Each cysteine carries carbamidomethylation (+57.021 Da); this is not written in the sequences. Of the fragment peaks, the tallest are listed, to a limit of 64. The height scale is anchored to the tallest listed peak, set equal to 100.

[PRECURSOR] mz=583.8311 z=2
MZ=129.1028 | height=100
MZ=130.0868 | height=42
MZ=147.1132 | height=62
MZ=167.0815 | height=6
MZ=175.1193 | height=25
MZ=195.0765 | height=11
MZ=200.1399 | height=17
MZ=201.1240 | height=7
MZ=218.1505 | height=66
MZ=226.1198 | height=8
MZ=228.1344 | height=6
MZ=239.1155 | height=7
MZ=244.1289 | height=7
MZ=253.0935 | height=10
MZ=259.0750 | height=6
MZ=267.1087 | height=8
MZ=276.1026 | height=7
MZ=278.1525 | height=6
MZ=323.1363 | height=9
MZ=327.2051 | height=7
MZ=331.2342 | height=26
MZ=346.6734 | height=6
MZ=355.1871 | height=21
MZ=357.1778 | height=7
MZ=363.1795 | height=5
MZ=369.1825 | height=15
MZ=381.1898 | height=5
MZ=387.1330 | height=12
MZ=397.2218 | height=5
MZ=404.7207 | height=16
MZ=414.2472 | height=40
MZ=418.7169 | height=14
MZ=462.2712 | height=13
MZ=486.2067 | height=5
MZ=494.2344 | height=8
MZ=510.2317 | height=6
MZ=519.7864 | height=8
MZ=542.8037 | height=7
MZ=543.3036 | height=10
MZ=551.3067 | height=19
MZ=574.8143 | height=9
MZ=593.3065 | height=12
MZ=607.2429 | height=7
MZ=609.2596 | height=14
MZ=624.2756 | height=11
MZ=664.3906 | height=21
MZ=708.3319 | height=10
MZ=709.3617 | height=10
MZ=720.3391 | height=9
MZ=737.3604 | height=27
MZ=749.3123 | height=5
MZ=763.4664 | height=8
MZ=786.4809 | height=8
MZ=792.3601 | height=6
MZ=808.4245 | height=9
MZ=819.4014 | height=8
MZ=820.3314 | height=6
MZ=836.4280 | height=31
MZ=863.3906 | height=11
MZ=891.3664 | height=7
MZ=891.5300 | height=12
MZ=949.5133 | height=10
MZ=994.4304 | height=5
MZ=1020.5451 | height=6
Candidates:
1. KDHENIVIAK (confident)
Mods: none
Molecular formula: C51H87N15O16
Calculated monoisotopic mass: 1165.6455 Da
Explained intensity: 63%
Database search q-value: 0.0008
From protein: Protein disulfide-isomerase (P4HB, P07237)
Residues: 415-424
Protein's organism: Homo sapiens
Cleavage: one end was not made by the enzyme
Order not shown by the fragments: none
Fragment matches:
- y1, 147.1132
- y2, 218.1505
- y3, 331.2342
- y7, 786.4809
- y8++, 462.2712
- y9++, 519.7864
- b2, 244.1289
- b3, 381.1898
- b4, 510.2317
- b5, 624.2756
- b6, 737.3604
- b6++, 369.1825
- b7, 836.4280
- b7++, 418.7169
- b8, 949.5133
- b9, 1020.5451
- y1-H2O, 129.1028
- y1-NH3, 130.0868
- y2-H2O, 200.1399
- y2-NH3, 201.1240
- b2-H2O, 226.1198
- b3-H2O, 363.1795
- b5-NH3, 607.2429
- b6-NH3, 720.3391
- b7-NH3, 819.4014
- a6, 709.3617
- NI internal, 228.1344
- HE-CO internal, 239.1155
- DH internal, 253.0935
- HE internal, 267.1087
- NIV internal, 327.2051
- ENI internal, 357.1778
- HENI internal, 494.2344

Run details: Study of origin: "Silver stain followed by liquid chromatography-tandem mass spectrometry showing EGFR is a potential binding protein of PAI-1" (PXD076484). The sample derives from Homo sapiens. Experimental condition: strain: Panc-1; material: pancreatic ductal adenocarcinoma cells; treatment: pull-down with bait Flag-PAI-1; extract: anti-Flag immunoprecipitate. The protein sample was treated with trypsin for digestion. Recorded with HCD fragmentation (instrument: Q Exactive Plus).